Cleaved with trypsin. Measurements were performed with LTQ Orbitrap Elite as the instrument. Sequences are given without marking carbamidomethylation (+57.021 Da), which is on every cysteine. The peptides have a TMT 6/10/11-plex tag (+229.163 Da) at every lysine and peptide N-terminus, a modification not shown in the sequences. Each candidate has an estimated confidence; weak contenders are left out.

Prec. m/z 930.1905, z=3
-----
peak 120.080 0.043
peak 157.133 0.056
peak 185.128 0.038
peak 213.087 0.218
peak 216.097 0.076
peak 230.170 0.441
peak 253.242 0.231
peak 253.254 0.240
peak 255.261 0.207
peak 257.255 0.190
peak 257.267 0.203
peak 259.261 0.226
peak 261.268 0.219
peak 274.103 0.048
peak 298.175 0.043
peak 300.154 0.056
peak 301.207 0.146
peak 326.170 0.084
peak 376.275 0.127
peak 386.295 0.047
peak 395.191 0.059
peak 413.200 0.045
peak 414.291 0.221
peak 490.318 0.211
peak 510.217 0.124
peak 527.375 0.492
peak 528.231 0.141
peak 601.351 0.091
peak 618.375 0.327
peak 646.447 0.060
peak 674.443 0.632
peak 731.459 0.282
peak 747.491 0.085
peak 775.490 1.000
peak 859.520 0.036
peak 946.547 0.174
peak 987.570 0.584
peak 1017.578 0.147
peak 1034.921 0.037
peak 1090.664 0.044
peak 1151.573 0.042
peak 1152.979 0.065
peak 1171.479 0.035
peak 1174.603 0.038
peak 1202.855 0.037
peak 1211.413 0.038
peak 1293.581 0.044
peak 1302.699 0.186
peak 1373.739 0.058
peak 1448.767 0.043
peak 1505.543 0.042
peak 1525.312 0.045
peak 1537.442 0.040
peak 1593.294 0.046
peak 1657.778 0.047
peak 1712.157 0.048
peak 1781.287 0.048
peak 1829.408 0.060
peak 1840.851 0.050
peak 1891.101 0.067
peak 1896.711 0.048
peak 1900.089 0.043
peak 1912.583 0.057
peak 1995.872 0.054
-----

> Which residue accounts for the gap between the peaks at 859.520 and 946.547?
The gap equals 87.027 and corresponds to serine (S), which has a residue mass of 87.032.

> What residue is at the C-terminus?
Lysine (K).

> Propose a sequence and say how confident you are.
AIIFTPDLSDALADVASQIQNK
Probability correct: 99%

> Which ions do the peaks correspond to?
775.490 = b5, 674.443 = b4, 987.570 = b7, 527.375 = b3, 230.170 = tag ion, 618.375 = y3, 731.459 = y4, 414.291 = b2, 213.087 = int(PD), 490.318 = y2, 946.547 = y6, 301.207 = b1, 528.231 = int(PDLSD), 376.275 = y1, 601.351 = y3-17, 747.491 = a5, 326.170 = int(PDL), 216.097 = int(SQ), 646.447 = a4, 1373.739 = b11, 157.133 = int(AL-28), 300.154 = int(DAL), 274.103 = int(SDA), 386.295 = a2, 413.200 = int(PDLS), 120.080 = immonium F, 185.128 = int(AL), 859.520 = y5

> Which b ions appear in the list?
b1, b2, b3, b4, b5, b7 and b11.

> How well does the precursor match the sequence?
Calc. m/z 930.1881, error +2.6 ppm.

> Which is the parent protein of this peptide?
Very long-chain fatty acid transport protein (MGAL_10B004776, A0A8B6EA75), residues 203 to 224.

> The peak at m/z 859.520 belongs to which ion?
The ion y5 gives the peak at m/z 859.520; it corresponds to the last 5 residues (QIQNK), charge 1+.